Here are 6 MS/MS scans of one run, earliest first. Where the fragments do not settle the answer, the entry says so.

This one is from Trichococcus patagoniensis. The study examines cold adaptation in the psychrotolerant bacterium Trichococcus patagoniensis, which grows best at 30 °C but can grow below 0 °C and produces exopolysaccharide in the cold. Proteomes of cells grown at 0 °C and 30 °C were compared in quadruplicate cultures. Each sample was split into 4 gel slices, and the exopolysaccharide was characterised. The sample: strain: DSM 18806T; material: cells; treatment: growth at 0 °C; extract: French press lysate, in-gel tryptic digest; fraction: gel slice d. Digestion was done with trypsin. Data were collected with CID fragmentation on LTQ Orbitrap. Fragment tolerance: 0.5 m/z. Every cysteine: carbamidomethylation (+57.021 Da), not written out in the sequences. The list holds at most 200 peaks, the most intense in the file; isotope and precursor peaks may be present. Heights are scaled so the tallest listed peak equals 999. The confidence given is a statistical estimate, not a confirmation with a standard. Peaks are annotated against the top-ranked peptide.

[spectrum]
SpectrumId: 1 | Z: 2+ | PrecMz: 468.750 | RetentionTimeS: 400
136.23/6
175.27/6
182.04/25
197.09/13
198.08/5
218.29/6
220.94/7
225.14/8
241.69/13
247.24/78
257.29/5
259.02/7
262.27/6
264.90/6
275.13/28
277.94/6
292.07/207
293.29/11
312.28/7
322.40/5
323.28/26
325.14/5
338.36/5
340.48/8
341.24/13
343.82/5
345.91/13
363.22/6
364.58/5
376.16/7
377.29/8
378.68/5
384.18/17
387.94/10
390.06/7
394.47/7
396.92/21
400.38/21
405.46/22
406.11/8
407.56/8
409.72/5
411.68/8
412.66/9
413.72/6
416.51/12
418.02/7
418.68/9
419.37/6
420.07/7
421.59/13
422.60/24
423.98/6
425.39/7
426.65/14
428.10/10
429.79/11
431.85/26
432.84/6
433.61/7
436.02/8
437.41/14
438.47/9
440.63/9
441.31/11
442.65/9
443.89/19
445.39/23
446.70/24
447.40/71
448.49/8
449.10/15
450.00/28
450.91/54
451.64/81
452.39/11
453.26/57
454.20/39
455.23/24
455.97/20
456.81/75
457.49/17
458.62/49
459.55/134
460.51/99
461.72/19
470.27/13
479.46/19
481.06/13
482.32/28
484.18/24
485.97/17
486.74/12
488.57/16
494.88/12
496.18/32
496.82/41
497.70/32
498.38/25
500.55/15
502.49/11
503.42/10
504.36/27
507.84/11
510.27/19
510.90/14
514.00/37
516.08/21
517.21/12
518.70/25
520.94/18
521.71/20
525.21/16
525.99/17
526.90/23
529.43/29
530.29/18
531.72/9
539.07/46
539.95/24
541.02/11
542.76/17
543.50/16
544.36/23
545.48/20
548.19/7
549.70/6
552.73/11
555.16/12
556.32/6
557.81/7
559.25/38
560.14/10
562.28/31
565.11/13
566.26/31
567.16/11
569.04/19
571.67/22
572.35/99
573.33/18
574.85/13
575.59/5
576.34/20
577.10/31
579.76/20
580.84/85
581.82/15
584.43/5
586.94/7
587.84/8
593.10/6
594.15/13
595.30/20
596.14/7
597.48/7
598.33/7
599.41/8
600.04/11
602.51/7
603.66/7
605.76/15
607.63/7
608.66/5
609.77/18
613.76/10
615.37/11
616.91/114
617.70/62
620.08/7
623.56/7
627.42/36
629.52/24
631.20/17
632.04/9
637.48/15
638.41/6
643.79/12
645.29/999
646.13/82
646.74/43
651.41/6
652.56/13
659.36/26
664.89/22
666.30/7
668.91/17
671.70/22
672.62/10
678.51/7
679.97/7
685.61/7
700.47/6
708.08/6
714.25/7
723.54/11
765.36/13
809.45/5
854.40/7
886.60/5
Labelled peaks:
| m/z | ion |
|---|---|
| 645.29 | y6 |
| 292.07 | b2 +YK |
| 275.13 | b2-NH3 |
| 459.55 | parent-H2O²⁺ |
| 646.13 | y6 isotope |
First choice: YKPTTNGR - 80%

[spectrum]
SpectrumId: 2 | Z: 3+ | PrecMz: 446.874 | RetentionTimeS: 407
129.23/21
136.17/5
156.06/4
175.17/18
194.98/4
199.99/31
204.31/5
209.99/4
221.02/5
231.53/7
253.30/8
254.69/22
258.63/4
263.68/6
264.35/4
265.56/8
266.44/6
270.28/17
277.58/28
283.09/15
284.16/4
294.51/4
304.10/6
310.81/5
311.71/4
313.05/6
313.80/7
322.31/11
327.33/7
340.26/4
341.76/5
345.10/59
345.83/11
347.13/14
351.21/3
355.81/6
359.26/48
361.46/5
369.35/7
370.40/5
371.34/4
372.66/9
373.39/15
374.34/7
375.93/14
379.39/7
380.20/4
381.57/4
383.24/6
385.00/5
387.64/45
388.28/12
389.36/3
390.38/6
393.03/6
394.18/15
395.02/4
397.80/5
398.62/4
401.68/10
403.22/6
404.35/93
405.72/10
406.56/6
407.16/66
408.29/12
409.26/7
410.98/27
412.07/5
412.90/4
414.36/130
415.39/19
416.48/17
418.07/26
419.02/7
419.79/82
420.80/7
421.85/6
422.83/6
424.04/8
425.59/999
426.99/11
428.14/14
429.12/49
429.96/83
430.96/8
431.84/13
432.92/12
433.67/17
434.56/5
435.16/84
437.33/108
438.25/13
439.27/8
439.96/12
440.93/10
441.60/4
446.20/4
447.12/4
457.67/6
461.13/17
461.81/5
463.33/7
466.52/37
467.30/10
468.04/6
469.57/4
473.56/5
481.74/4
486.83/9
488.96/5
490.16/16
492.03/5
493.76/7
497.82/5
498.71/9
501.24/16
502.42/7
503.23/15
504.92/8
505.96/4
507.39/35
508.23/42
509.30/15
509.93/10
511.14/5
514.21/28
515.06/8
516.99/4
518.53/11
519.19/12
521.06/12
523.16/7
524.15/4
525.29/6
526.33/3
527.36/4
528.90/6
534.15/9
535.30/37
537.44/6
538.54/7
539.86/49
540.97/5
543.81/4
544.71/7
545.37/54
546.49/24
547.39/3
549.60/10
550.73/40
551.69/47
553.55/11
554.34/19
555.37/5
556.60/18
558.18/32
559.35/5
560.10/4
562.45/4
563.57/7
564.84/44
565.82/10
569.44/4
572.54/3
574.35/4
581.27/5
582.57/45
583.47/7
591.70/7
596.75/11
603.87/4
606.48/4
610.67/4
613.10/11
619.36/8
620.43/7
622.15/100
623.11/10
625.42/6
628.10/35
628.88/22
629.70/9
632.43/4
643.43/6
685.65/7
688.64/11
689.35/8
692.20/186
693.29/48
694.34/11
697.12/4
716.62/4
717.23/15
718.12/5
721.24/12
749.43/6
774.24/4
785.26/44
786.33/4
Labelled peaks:
| m/z | ion |
|---|---|
| 418.07 | y3 +NER |
| 622.15 | y5 +GM[Oxidation] |
| 785.26 | y6 +Y |
| 466.52 | y7²⁺ +M[Oxidation] |
| 535.30 | y8²⁺ +H |
| 407.16 | b3 +LRH |
| 277.58 | b4²⁺ +M[Oxidation] |
| 359.26 | b5²⁺ +Y |
| 387.64 | b6²⁺ +G |
| 582.57 | b9²⁺ +M[Oxidation]NE |
| 408.29 | b3 isotope |
| 419.02 | y3 isotope |
| 623.11 | y5 isotope |
| 786.33 | y6 isotope |
First choice: LRHM[Oxidation]YGM[Oxidation]NER - 90%

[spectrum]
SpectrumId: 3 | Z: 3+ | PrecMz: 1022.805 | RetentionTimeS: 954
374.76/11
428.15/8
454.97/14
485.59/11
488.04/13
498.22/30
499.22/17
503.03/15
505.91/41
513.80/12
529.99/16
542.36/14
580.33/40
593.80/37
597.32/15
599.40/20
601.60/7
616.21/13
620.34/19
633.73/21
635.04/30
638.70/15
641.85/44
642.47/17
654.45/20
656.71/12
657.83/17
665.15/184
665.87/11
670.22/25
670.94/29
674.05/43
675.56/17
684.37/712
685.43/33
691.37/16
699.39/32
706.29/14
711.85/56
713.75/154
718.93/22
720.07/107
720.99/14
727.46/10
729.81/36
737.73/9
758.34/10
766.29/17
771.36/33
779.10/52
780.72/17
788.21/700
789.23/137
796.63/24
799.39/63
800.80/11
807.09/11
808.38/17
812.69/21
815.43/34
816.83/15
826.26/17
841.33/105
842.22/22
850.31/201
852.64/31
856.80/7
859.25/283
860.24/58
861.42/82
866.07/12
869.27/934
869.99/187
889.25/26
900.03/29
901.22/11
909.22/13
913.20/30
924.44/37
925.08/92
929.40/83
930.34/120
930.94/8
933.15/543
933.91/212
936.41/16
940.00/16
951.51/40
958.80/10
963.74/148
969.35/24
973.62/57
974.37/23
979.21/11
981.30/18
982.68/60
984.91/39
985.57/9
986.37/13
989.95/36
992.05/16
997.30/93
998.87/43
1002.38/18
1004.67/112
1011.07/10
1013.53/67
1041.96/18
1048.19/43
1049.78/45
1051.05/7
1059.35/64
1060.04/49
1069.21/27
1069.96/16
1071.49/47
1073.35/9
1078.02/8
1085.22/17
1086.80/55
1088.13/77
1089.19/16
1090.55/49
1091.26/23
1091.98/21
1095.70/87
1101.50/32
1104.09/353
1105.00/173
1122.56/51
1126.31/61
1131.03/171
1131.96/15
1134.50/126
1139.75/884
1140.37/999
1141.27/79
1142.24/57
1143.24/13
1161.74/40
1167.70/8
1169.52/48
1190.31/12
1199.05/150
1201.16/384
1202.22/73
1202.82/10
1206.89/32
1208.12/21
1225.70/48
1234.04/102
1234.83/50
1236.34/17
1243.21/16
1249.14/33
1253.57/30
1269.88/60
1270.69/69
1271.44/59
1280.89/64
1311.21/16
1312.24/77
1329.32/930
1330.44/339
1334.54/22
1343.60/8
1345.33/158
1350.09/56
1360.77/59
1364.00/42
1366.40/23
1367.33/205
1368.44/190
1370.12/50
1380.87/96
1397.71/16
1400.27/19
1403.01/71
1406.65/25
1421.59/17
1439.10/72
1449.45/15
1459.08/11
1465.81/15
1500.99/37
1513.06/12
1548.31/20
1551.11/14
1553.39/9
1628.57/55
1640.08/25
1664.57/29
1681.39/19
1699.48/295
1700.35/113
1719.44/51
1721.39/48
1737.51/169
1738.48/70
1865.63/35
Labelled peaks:
| m/z | ion |
|---|---|
| 505.91 | y4 |
| 788.21 | y7 +PGK |
| 859.25 | y8 +A |
| 930.34 | y9 +A |
| 1059.35 | y10 +E |
| 1367.33 | y13 +PPN |
| 684.37 | y13²⁺ |
| 720.07 | y14²⁺ +A |
| 1737.51 | y17 +PSD |
| 869.27 | y17²⁺ |
| 1865.63 | y18 +Q |
| 933.15 | y18²⁺ |
| 989.95 | y19²⁺ +I |
| 1134.50 | y22²⁺ +SSD |
| 1199.05 | y23²⁺ +E |
| 1269.88 | y25²⁺ +AA |
| 670.22 | b7 |
| 1088.13 | b11 |
| 1201.16 | b12 +I |
| 1329.32 | b13 +Q |
| 665.15 | b13²⁺ |
| 713.75 | b14²⁺ +P |
| 1628.57 | b16 +SD |
| 1699.48 | b17 +A |
| 850.31 | b17²⁺ |
| 1004.67 | b20²⁺ +PPN |
| 1104.09 | b22²⁺ +EA |
| 1140.37 | b23²⁺ +A |
| 1280.89 | b26²⁺ +PGK |
| 1345.33 | b27²⁺ +E |
| 1403.01 | b28²⁺ +D |
| 674.05 | y6-NH3 |
| 841.33 | b17-H2O²⁺ |
| 1131.03 | b23-H2O²⁺ |
| 1095.70 | b22-NH3²⁺ or b22-H2O²⁺ |
| 789.23 | y7 isotope |
| 860.24 | y8 isotope |
| 1089.19 | b11 isotope |
| 1202.22 | b12 isotope |
| 1330.44 | b13 isotope |
| 1368.44 | y13 isotope |
| 1700.35 | b17 isotope |
| 1738.48 | y17 isotope |
First choice: KAEQAAAESSDIQPSDAPPNEAAPGKEDNE - 99%

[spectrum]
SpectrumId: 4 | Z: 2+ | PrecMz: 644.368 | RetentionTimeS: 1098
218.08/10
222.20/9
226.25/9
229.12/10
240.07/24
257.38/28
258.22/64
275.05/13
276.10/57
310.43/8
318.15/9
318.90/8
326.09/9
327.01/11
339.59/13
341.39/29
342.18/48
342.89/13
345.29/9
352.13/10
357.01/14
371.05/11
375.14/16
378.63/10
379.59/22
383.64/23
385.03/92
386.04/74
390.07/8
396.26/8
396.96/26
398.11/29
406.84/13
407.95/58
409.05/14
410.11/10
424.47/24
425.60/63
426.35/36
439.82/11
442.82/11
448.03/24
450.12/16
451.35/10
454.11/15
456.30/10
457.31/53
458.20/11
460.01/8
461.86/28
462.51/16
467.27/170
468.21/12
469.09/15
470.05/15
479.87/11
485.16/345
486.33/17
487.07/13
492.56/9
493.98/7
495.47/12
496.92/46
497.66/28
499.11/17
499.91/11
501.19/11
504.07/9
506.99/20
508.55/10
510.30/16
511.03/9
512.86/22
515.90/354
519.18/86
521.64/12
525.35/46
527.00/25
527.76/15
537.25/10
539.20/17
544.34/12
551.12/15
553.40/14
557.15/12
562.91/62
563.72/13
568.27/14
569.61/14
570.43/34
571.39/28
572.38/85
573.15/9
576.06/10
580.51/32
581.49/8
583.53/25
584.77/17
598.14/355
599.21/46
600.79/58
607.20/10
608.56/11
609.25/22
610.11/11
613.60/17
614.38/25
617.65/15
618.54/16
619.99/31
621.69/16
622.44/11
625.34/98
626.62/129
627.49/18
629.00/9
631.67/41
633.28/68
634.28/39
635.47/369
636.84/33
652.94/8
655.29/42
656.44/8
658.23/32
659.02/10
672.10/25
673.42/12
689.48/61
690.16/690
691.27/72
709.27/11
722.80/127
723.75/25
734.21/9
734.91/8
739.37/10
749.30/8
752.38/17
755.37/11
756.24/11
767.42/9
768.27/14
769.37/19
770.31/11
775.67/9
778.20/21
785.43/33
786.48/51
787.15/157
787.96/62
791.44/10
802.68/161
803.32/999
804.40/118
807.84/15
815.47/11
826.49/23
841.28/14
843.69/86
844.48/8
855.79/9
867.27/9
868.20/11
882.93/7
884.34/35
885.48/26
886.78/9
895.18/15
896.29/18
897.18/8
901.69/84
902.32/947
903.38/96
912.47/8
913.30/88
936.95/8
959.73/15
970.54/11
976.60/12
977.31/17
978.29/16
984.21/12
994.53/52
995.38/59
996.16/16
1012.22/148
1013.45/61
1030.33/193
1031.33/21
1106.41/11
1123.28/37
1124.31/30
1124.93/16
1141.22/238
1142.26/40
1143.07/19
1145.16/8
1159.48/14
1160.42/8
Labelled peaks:
| m/z | ion |
|---|---|
| 276.10 | y2 +EK |
| 519.18 | y5 +GSV |
| 633.28 | y6 +N |
| 690.16 | y7 +G |
| 803.32 | y8 +L |
| 902.32 | y9 +V |
| 1030.33 | y10 +K |
| 515.90 | y10²⁺ |
| 572.38 | y11²⁺ +I |
| 485.16 | b5 |
| 598.14 | b6 +L |
| 655.29 | b7 +G |
| 385.03 | b8²⁺ +N |
| 826.49 | b9 +G |
| 913.30 | b10 +S |
| 1012.22 | b11 +V |
| 1141.22 | b12 +E |
| 672.10 | y7-H2O |
| 884.34 | y9-H2O |
| 240.07 | b3-H2O |
| 467.27 | b5-H2O |
| 994.53 | b11-H2O |
| 995.38 | b11-NH3 |
| 635.47 | parent-H2O²⁺ |
| 468.21 | b5-H2O isotope |
| 486.33 | b5 isotope |
| 599.21 | b6 isotope |
| 656.44 | b7 isotope |
| 691.27 | y7 isotope |
| 804.40 | y8 isotope |
| 903.38 | y9 isotope |
| 1031.33 | y10 isotope |
| 1142.26 | b12 isotope |
First choice: SGIKVLGNGSVEK - 99%

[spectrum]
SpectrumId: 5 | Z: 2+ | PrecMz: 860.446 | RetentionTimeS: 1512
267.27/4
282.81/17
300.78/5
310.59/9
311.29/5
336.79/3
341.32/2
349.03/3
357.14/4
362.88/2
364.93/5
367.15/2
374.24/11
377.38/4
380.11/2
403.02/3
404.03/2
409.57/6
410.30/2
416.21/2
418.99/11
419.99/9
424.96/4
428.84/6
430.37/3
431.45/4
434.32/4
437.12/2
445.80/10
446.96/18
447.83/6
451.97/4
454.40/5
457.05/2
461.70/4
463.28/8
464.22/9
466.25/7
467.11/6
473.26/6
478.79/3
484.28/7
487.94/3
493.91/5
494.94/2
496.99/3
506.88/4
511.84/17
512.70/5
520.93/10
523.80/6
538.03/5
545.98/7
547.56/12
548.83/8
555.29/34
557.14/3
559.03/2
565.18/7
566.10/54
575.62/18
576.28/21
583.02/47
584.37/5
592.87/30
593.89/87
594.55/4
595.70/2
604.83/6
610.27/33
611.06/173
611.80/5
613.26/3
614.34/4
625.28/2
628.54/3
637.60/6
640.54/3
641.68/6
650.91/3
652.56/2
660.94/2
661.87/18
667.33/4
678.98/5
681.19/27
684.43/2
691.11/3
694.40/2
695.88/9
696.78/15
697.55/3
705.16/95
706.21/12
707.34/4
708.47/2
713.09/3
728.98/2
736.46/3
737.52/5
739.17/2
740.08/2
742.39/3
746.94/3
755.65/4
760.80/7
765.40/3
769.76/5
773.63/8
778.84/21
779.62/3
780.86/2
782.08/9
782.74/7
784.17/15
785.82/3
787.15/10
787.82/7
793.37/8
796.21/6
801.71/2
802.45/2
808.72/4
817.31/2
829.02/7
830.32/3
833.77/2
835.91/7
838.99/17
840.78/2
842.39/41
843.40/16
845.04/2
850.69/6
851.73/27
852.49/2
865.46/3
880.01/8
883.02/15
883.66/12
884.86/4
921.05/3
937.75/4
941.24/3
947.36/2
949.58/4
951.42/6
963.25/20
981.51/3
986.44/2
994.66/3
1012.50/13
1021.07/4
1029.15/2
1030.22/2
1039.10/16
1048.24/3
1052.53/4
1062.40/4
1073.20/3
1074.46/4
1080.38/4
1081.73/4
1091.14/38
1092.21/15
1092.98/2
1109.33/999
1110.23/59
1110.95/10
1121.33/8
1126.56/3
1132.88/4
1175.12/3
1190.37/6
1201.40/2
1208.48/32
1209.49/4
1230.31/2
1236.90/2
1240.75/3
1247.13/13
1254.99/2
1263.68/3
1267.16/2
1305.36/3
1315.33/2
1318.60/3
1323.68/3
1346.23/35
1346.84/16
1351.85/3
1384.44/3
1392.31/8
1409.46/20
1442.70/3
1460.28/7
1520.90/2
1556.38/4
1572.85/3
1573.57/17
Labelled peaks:
| m/z | ion |
|---|---|
| 610.27 | y5 |
| 681.19 | y6 +A |
| 1109.33 | y10 |
| 555.29 | y10²⁺ |
| 1208.48 | y11 +V |
| 1409.46 | y13 +SN |
| 705.16 | y13²⁺ |
| 778.84 | y14²⁺ +F |
| 611.06 | b5 |
| 1346.23 | b12 |
| 593.89 | b5-NH3 |
| 583.02 | a5 |
| 1209.49 | y11 isotope |
First choice: YFSNVPETTAHVNLK - 99%

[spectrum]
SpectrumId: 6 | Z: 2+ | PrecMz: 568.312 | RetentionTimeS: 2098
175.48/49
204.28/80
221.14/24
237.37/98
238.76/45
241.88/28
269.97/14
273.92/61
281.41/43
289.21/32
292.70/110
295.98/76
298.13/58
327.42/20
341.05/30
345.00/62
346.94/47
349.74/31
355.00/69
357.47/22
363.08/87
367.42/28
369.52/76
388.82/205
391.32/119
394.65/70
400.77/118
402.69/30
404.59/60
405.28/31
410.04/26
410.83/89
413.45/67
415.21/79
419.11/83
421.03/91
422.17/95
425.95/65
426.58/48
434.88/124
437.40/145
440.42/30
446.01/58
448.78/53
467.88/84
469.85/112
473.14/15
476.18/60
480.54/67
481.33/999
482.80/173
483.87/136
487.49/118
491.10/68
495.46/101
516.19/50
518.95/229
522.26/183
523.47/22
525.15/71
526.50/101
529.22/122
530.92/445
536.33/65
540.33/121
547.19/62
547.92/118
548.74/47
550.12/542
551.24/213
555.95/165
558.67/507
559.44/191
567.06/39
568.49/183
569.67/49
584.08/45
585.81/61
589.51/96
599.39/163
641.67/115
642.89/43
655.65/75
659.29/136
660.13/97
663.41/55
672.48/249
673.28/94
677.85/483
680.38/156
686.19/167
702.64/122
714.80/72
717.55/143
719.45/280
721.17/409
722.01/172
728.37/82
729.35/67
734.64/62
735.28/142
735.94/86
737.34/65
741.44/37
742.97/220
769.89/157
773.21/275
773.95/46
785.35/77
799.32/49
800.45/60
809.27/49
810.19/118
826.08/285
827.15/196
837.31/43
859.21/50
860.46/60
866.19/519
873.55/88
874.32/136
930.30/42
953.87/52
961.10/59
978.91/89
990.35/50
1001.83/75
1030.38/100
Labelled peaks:
| m/z | ion |
|---|---|
| 363.08 | y3 +TSR |
| 476.18 | y4 +L |
| 866.19 | y7 +FDQ |
| 269.97 | b3 +GVL |
| 773.21 | b7 |
| 874.32 | b8 +T |
| 345.00 | y3-H2O |
| 481.33 | y8-H2O²⁺ |
| 530.92 | y9-H2O²⁺ |
First choice: GVLFDQLTSR - 90%